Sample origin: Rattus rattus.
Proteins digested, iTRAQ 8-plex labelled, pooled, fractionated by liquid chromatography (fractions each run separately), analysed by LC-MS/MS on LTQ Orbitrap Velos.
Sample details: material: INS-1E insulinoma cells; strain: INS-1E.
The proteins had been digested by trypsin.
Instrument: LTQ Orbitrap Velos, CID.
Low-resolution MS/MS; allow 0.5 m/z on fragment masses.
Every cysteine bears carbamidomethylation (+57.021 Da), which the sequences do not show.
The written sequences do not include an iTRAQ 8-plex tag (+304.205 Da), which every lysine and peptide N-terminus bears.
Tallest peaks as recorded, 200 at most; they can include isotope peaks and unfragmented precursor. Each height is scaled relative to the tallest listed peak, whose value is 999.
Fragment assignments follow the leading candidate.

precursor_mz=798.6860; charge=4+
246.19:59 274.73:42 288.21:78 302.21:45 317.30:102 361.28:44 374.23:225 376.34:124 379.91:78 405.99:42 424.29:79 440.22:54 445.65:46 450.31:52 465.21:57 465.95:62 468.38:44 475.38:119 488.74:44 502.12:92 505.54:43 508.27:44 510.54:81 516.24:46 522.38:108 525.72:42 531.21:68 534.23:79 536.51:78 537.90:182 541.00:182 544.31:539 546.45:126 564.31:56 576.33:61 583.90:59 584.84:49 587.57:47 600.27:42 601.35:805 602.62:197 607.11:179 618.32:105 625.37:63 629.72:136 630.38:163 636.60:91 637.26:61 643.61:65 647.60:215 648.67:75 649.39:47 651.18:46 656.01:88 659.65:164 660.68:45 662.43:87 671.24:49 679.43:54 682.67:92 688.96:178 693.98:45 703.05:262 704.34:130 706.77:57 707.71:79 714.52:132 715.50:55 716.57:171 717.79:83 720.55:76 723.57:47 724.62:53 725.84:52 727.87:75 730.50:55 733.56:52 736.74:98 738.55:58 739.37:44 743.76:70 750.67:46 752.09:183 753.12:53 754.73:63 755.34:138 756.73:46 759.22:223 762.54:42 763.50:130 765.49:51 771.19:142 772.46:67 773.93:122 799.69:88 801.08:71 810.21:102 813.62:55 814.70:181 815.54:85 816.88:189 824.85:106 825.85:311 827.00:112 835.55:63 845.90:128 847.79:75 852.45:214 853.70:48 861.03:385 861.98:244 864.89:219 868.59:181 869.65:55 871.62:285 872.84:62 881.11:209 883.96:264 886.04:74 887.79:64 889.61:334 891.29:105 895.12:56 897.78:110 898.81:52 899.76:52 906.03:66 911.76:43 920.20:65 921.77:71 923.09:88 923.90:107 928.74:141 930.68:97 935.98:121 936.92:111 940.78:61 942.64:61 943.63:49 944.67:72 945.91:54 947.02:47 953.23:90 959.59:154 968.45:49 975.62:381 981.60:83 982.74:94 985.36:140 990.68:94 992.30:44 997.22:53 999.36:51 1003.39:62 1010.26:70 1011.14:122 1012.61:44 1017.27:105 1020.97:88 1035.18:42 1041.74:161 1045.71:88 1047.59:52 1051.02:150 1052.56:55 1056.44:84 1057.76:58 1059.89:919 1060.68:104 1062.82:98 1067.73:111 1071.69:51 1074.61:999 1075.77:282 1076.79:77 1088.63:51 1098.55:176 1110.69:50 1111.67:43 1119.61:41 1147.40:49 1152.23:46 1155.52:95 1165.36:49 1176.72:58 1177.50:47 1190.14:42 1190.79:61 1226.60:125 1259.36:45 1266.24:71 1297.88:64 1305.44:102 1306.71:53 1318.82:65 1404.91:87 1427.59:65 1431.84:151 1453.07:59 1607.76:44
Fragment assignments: 246.19: y2, 317.30: y3, 374.23: y4, 544.31: y6, 601.35: y7, 714.52: y8, 942.64: y10, 1041.74: y11, 736.74: y15++, 845.90: y17++, 881.11: y18++, 1011.14: y20++, 1059.89: y21++, 376.34: b1, 475.38: b2, 546.45: b3, 975.62: b7, 1074.61: b8, 1318.82: b10, 1431.84: b11, 861.03: b14++, 889.61: b15++, 715.50: y8 13C, 1075.77: b8 13C
Likeliest peptide: AVATEAQVPFLAM(+15.99)AGPEFVEVIGGLGAAR
Conf.: strong
Modified residues: oxidation on M13
Theoretical neutral mass: 3190.7003 Da
Protein match: Mitochondrial inner membrane m-AAA protease component paraplegin (Spg7, Q7TT47)
Residues: 361-389
Precursor neutral mass: 3190.715 Da
Stretches of unproven order: T4-Q7, M13-A14, P16-F18, E20-V21, G24-L25, A28-R29